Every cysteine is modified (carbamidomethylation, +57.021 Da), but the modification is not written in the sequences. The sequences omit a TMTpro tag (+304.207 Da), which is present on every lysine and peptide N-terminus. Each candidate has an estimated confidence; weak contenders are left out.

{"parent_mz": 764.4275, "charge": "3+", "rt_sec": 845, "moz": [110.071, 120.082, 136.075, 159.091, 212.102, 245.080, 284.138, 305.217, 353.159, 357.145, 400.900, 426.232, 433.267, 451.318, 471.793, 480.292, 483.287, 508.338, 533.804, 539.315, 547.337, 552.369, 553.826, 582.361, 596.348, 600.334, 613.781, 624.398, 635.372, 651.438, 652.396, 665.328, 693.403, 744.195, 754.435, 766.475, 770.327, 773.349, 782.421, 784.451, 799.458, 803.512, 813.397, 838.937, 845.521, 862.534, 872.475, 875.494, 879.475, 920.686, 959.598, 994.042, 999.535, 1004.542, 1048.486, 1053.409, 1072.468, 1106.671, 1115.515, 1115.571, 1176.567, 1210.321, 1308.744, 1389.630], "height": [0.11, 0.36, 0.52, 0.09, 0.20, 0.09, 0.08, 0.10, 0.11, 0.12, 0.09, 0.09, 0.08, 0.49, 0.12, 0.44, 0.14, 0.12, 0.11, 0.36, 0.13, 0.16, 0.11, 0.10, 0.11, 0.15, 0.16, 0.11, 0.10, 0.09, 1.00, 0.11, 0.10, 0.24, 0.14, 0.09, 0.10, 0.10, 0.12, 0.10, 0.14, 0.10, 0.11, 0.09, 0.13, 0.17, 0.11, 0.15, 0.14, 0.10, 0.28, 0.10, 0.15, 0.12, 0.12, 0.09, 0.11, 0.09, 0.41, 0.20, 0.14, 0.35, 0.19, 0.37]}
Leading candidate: AYLPWSYFPPNVTK (confidence 0.99)
Modifications: only the fixed ones; Monoisotopic mass: 2290.2647 Da; Mass error: -1.8 ppm; Bonds covered: 9 of 13; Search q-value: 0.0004; Organism: Homo sapiens
Marked peaks: y1 (451.318) | y2 (552.369) | y3 (651.438) | y5 (862.534) | y6 (959.598) | y6^2+ (480.292) | y7 (1106.671) | y7^2+ (553.826) | y8^2+ (635.372) | b2 (539.315) | b3 (652.396) | y5-NH3 (845.521) | b6-H2O (1004.542) | a3 (624.398) | internal-PN (212.102) | internal-PW (284.138) | F immonium (120.082) | Y immonium (136.075) | W immonium (159.091) | intact tag (305.217)

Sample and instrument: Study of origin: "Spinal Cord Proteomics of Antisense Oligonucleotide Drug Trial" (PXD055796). Sample: Homo sapiens. Digestion protease: trypsin. These are HCD spectra acquired on Orbitrap Astral.